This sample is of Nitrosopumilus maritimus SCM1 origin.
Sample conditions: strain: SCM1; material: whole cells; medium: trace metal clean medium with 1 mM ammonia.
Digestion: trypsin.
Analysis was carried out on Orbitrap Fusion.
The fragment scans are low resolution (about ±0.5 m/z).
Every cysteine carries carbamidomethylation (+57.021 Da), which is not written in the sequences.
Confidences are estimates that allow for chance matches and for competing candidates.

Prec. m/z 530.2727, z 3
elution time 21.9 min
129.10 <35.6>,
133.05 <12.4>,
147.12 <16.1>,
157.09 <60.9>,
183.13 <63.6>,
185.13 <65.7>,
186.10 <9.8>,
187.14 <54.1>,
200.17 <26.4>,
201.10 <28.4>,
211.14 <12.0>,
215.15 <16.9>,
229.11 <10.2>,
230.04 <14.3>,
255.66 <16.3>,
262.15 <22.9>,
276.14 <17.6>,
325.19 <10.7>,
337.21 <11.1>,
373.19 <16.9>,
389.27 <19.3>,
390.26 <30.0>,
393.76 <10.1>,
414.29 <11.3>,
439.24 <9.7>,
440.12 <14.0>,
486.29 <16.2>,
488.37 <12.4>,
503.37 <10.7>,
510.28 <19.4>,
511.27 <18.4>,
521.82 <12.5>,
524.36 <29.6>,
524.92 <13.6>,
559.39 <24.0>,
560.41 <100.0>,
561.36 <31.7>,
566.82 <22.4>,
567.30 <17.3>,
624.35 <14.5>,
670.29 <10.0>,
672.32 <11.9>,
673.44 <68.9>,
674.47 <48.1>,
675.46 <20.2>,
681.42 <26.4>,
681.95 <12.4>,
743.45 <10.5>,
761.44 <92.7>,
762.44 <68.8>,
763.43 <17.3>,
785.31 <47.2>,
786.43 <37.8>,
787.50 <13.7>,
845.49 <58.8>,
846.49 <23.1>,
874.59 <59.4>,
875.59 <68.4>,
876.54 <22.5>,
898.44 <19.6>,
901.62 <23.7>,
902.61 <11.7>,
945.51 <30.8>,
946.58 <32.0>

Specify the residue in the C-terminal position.
K, that is, lysine.

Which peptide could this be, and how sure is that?
QVNDACDILGIKDK
Reliability: confident, 99%

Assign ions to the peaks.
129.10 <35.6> y1-H2O,
133.05 <12.4> ?,
147.12 <16.1> y1,
157.09 <60.9> ?,
183.13 <63.6> ?,
185.13 <65.7> ?,
186.10 <9.8> ?,
187.14 <54.1> ?,
200.17 <26.4> a2,
201.10 <28.4> ?,
211.14 <12.0> b2-NH3,
215.15 <16.9> ?,
229.11 <10.2> ?,
230.04 <14.3> ?,
255.66 <16.3> ?,
262.15 <22.9> y2,
276.14 <17.6> ?,
325.19 <10.7> b3-NH3,
337.21 <11.1> y6(2+),
373.19 <16.9> y3-NH3,
389.27 <19.3> ?,
390.26 <30.0> y3,
393.76 <10.1> y7(2+),
414.29 <11.3> ?,
439.24 <9.7> b4-H2O,
440.12 <14.0> ?,
486.29 <16.2> y4-NH3,
488.37 <12.4> ?,
503.37 <10.7> y4,
510.28 <19.4> b5-H2O,
511.27 <18.4> ?,
521.82 <12.5> ?,
524.36 <29.6> parent-H2O(3+),
524.92 <13.6> ?,
559.39 <24.0> ?,
560.41 <100.0> y5,
561.36 <31.7> y5 isotope,
566.82 <22.4> y10(2+),
567.30 <17.3> ?,
624.35 <14.5> y11(2+),
670.29 <10.0> b6-H2O,
672.32 <11.9> ?,
673.44 <68.9> y6,
674.47 <48.1> ?,
675.46 <20.2> ?,
681.42 <26.4> y12(2+),
681.95 <12.4> ?,
743.45 <10.5> ?,
761.44 <92.7> ?,
762.44 <68.8> ?,
763.43 <17.3> ?,
785.31 <47.2> ?,
786.43 <37.8> ?,
787.50 <13.7> ?,
845.49 <58.8> ?,
846.49 <23.1> ?,
874.59 <59.4> ?,
875.59 <68.4> ?,
876.54 <22.5> ?,
898.44 <19.6> b8-H2O,
901.62 <23.7> y8,
902.61 <11.7> y8 isotope,
945.51 <30.8> ?,
946.58 <32.0> ?

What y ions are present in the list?
y1, y2, y3, y4, y5, y6, y7, y8, y10, y11 and y12.